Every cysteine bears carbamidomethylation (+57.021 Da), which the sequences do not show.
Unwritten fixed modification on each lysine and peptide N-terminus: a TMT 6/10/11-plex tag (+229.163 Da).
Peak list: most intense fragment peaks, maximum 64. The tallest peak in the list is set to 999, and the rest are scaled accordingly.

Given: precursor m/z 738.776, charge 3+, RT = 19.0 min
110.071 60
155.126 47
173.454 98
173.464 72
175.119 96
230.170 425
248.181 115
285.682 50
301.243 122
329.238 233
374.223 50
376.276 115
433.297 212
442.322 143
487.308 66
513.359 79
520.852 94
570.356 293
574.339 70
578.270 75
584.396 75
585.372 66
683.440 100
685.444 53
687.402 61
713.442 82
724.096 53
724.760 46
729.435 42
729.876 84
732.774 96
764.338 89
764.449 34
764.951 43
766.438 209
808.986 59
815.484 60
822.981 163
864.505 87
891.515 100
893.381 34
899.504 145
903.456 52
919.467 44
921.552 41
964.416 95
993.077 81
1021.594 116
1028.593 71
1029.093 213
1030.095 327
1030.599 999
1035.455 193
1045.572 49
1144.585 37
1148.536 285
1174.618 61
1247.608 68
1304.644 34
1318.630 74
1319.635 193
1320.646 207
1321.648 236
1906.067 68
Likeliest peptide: GSISIQTEEKIHGK
Probability: 99%
Not ruled out: nothing close
Mods: only the fixed ones; Backbone bonds with an ion: 11 of 13; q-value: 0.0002; Protein: Semenogelin-2 (SEMG2, Q02383); Species: Homo sapiens; Precursor neutral mass: 2213.306 Da
Assigned peaks:
110.071 60 immonium H
155.126 47 ?
173.454 98 ?
173.464 72 ?
175.119 96 ?
230.170 425 intact tag
248.181 115 ?
285.682 50 y3(2+)
301.243 122 ?
329.238 233 ?
374.223 50 b2
376.276 115 y1
433.297 212 y2
442.322 143 ?
487.308 66 b3
513.359 79 ?
520.852 94 y5(2+)
570.356 293 y3
574.339 70 b4
578.270 75 ?
584.396 75 ?
585.372 66 y6(2+)
683.440 100 y4
685.444 53 ?
687.402 61 ?
713.442 82 ?
724.096 53 ?
724.760 46 ?
729.435 42 internal EEKI
729.876 84 ?
732.774 96 p-H2O(3+)
764.338 89 ?
764.449 34 y9(2+)
764.951 43 y9(2+) M+1
766.438 209 b10(2+)
808.986 59 ?
815.484 60 b6
822.981 163 b11(2+)
864.505 87 y11(2+)
891.515 100 b12(2+)
893.381 34 ?
899.504 145 b7-NH3
903.456 52 ?
919.467 44 ?
921.552 41 ?
964.416 95 ?
993.077 81 ?
1021.594 116 ?
1028.593 71 ?
1029.093 213 ?
1030.095 327 ?
1030.599 999 ?
1035.455 193 ?
1045.572 49 b8
1144.585 37 ?
1148.536 285 ?
1174.618 61 b9
1247.608 68 ?
1304.644 34 ?
1318.630 74 ?
1319.635 193 ?
1320.646 207 ?
1321.648 236 ?
1906.067 68 ?

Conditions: Sample source (organism): Homo sapiens. Experimental condition: material: sperm from semen; clinical group: normal. Digestion was done with trypsin. Spectra were acquired by HCD fragmentation; the instrument was Orbitrap Fusion.